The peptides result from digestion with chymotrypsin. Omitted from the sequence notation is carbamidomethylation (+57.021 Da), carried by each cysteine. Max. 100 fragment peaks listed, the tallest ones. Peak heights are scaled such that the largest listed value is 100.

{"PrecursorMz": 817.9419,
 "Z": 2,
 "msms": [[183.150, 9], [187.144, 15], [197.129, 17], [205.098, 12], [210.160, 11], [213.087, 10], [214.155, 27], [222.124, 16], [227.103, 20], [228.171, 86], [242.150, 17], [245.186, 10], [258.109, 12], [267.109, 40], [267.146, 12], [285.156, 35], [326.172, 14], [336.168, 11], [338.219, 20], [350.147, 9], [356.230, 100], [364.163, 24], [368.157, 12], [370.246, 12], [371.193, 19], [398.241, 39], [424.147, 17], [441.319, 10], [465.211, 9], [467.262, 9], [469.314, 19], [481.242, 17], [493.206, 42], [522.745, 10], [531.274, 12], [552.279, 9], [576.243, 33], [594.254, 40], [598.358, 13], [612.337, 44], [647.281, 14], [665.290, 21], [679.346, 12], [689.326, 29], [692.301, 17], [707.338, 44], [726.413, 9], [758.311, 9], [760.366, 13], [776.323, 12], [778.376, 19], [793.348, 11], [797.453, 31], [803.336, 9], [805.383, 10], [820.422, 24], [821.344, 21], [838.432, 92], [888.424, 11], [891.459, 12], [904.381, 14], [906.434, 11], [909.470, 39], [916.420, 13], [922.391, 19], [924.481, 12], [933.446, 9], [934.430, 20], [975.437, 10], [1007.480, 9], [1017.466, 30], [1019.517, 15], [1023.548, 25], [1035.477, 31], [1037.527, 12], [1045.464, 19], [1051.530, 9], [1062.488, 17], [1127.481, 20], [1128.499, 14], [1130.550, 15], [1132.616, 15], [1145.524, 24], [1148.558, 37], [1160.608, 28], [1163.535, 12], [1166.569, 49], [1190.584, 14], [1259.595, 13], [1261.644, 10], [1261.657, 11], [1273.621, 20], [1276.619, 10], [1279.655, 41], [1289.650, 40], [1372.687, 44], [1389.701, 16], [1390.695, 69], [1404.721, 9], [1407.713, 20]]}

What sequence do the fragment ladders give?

For precursor m/z 817.9419 and charge 2+: neutral mass 1633.869 Da.

y series, reading in from the C-terminus, initial value water plus a proton (19.018):
y2 245.186: +226.168 = tentatively L/I + L/I
y? 612.337: +367.151 = a stretch of undetermined residues
y? 838.432: +226.095 = a gap that fits E + P (order open)
y? 909.470: +71.038 = A
y? 1037.527: +128.057 = Q
y? 1166.569: +129.042 = E
y? 1279.655: +113.086 = L/I
y? 1407.713: +128.058 = Q
What remains between the final y ion and the whole peptide (MH+)? 227.16 = a gap that fits K + V (order open)

b ladder, starting at 1.007 for a proton, read from the N-terminus:
b2 228.171: +227.164 = a gap that fits K + V (order open)
b3 356.230: +128.059 = Q
b4 469.314: +113.084 = L/I
b5 598.358: +129.044 = E
b6 726.413: +128.055 = Q
b7 797.453: +71.040 = A
b9 1023.548: +226.095 = a gap that fits E + P (order open)
b10 1160.608: +137.060 = H
b11 1289.650: +129.042 = E
b12 1390.695: +101.045 = T
How far from the last b ion to MH+ minus water? 226.17 = tentatively L/I + L/I

Partial sequence: {227.164}QLEQA{226.095}HET{226.168}. L is written for L/I.

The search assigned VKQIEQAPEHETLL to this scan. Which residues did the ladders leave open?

- VK: calculated 227.163, observed 227.164
- PE: calculated 226.095, observed 226.095
- LL: calculated 226.168, observed 226.168
Whole peptide: calculated 1633.868 Da, measured 1633.869.

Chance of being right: 0.99
Marked peaks:
* 356.230 = b3
* 838.432 = y7
* 228.171 = b2
* 1390.695 = b12
* 1166.569 = y10
* 707.338 = internal-PEHETL
* 1372.687 = b12-H2O
* 612.337 = y5
* 493.206 = internal-PEHE
* 1279.655 = y11
* 1289.650 = b11
* 267.109 = internal-EH
* 594.254 = internal-PEHET
* 909.470 = y8
* 1148.558 = y10-H2O
* 797.453 = b7
* 1160.608 = b10
* 214.155 = internal-QI-CO
* 1023.548 = b9
* 364.163 = internal-PEH
* 820.422 = y7-H2O
* 227.103 = internal-PE
* 338.219 = b3-H2O
* 1407.713 = y12
* 371.193 = internal-QIE
* 469.314 = b4
* 242.150 = internal-QI
* 481.242 = internal-HETL
* 1389.701 = y12-H2O
* 1019.517 = y9-H2O
* 1132.616 = a10
* 598.358 = b5
* 891.459 = y8-H2O
* 370.246 = internal-KQI
* 368.157 = internal-HET
* 258.109 = internal-EQ
* 1037.527 = y9
* 1261.657 = a11
* 210.160 = b2-H2O
* 441.319 = a4
* 1261.644 = y11-H2O
* 245.186 = y2
* 726.413 = b6
* 350.147 = internal-HET-H2O